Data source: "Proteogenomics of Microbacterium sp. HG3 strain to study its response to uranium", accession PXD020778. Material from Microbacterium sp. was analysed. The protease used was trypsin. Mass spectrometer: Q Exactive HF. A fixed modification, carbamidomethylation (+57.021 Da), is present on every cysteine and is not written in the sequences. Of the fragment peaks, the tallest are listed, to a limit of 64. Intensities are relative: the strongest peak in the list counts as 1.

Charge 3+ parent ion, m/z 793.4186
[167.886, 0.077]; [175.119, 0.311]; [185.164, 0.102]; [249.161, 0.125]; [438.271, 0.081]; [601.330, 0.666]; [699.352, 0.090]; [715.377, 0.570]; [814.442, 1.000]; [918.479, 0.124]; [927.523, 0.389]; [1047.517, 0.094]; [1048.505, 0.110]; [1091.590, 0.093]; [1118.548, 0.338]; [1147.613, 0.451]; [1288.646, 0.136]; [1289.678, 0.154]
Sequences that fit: {"APGIVFGFEEALGYLVNPETVR": "secure, 99%"}
PTMs: none
Error: +0.9 ppm
Explained intensity: 85%
Bond coverage: 11 of 21
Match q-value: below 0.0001
Observed mass: 2377.234 Da
Residues whose order the peaks leave open: A1-V5, F6-E9, P18-V21
Fragment matches:
- 814.442: y7
- 601.330: y5
- 715.377: y6
- 1147.613: y10
- 927.523: y8
- 1118.548: b11
- 175.119: y1
- 1288.646: b13
- 918.479: b9
- 1047.517: b10
- 438.271: b5